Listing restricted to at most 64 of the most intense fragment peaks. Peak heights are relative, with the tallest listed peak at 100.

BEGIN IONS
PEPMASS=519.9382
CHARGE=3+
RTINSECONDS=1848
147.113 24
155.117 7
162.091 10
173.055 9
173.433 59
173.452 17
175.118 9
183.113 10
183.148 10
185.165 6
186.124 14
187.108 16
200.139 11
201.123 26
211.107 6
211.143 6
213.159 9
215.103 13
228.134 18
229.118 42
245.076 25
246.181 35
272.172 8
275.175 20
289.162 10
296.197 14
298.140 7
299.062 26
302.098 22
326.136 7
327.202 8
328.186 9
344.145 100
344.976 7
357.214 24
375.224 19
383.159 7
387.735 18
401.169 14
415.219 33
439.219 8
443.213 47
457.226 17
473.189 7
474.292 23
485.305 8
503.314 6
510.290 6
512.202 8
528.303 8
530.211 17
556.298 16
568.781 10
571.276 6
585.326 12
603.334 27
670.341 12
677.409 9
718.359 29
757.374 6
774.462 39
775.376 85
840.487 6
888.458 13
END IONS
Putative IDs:
1) VEDVLNIGDEVEVK: firm, 99%
Molecular formula: C67H112N16O26
Monoisotopic mass: 1556.7934 Da
Mass error: -0.4 ppm
Matched intensity: 66%
Backbone bonds with an ion: 12 of 13
From protein: Polyribonucleotide nucleotidyltransferase (pnp, Q18BI4)
Observed mass: 1556.793 Da
Order taken from the database: V1-E2
Ions assigned:
147.113 y1
246.181 y2
375.224 y3
474.292 y4
603.334 y5
718.359 y6
775.376 y7
229.118 b2
344.145 b3
443.213 b4
556.298 b5
670.341 b6
357.214 y3-H2O
585.326 y5-H2O
757.374 y7-H2O
211.107 b2-H2O
326.136 b3-H2O
201.123 a2
415.219 a4
528.303 a5
173.055 int. GD
185.165 int. VL-CO
187.108 int. DV-CO
200.139 int. LN-CO
213.159 int. VL
215.103 int. DV
228.134 int. LN
245.076 int. ED
302.098 int. GDE
327.202 int. VLN
328.186 int. DVL
401.169 int. GDEV
457.226 int. EDVL
473.189 int. DEVE

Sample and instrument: Organism(s): Clostridioides difficile 630. Sample conditions: strain: 630; material: cell lysate; extract: RNA-bait pull-down eluate (streptavidin beads). Enzyme used for proteolysis: trypsin. Data were collected with HCD fragmentation on Orbitrap Fusion.